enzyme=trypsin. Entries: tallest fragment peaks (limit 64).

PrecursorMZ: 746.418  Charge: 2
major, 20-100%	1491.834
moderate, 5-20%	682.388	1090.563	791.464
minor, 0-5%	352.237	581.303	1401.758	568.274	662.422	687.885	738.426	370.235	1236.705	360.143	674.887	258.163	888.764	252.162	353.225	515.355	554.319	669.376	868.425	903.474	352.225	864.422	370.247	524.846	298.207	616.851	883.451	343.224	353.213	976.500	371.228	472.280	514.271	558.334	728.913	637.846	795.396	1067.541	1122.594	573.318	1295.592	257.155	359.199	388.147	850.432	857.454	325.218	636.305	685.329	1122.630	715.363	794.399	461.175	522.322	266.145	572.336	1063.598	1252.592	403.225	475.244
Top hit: (+57.02)-AKLTTEEFIAAIK
ID confidence: 80%
Measured neutral mass: 1490.821 Da
Assigned peaks:
- 515.355: y5
- 662.422: y6
- 791.464: y7
- 1122.594: y10
- 682.388: y12 2+
- 257.155: b2
- 370.247: b3
- 572.336: b5
- 1090.563: b9
- 581.303: b10 2+
- 903.474: y8-NH3
- 352.237: b3-H2O
- 353.213: b3-NH3
- 554.319: b5-H2O
- 1491.834: precursor